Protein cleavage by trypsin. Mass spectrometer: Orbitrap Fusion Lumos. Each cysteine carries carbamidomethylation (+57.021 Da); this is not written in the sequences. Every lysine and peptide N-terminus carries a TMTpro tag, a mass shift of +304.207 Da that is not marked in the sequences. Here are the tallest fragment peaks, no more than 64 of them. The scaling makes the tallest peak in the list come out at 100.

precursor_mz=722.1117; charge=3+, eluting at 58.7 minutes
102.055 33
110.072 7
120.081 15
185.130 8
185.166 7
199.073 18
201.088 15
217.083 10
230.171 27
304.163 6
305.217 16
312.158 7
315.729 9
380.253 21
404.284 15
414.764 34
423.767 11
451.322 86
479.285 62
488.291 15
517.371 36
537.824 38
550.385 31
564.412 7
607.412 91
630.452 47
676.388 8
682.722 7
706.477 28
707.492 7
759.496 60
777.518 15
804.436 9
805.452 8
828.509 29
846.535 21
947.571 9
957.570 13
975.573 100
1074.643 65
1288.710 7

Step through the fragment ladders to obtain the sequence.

Precursor at m/z 722.1117 and 3+, hence neutral mass 2163.313 Da.

y-ion series, C-terminus onward, starting at 19.018 (water plus a proton):
y1 451.322: +432.304 = K(+304.21)
y2 550.385: +99.063 = V
y3 607.412: +57.027 = G
y4 706.477: +99.065 = V
y5 777.518: +71.041 = A
Step from the last y ion to MH+: 1386.80 = an unassigned stretch

Start at 1.007 (a proton) and follow the b series from the N-terminus:
b1 404.284: +403.277 = V with the terminal +304.21
b2 517.371: +113.087 = L/I
b3 630.452: +113.081 = L/I
b4 759.496: +129.044 = E
b5 846.535: +87.039 = S
b6 975.573: +129.038 = E
b7 1074.643: +99.070 = V

b 1074.643 plus y 777.518 differs from the neutral mass plus two protons by 313.17 = an unassigned stretch

Partial sequence: VLLESEV<gap 313.17>AVGVK. L stands for leucine or isoleucine, which have the same mass.

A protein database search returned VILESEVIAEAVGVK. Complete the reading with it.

313.17 = IAE (calculated 313.164)
Total: 2163.301 Da calculated, 2163.313 Da from the precursor.

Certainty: almost certain
Peak identities:
  102.055 immonium E
  185.130 internal IA
  199.073 internal ES-H2O
  201.088 internal AE
  217.083 internal ES
  305.217 whole tag
  404.284 b1+
  451.322 y1+
  517.371 b2+
  550.385 y2+
  607.412 y3+
  630.452 b3+
  706.477 y4+
  759.496 b4+
  777.518 y5+
  828.509 b5-H2O+
  846.535 b5+
  947.571 a6+
  957.570 b6-H2O+
  975.573 b6+
  1074.643 b7+